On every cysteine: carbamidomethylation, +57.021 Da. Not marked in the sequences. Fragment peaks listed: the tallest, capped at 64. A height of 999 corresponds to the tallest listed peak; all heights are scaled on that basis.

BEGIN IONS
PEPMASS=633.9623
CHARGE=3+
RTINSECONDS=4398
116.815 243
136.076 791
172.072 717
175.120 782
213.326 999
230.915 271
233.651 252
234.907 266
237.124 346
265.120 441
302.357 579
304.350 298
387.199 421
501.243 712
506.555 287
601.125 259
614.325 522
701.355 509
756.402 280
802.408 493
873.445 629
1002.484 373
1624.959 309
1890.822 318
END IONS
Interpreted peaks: y(1) +R (175.12) | y(3) +PD (387.20) | y(4) +N (501.24) | y(5) +I (614.33) | y(6) +S (701.36) | y(7) +T (802.41) | y(8) +A (873.45) | y(9) +E (1002.48) | b(2) +GN (172.07) | internal TY-CO (237.12) | internal TY (265.12) | imm. Y (136.08)
Leading candidate: GNVTYYEAEATSINPDR
Confidence: firm, 99%
Modifications: none
Calculated monoisotopic mass: 1898.8646 Da
Cleavages seen: 9 of 16
From protein: Rotenone-insensitive NADH-ubiquinone oxidoreductase, mitochondrial (NDI1, P32340)
Taxon: Saccharomyces cerevisiae

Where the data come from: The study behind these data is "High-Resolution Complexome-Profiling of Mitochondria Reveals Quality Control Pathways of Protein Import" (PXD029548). This sample is of Saccharomyces cerevisiae origin. Experimental condition: material: isolated mitochondria; extract: digitonin-solubilised protein complexes, blue native gel slice; fraction: gel slice 113. Proteins were digested with trypsin. Instrument | Orbitrap Exploris 480.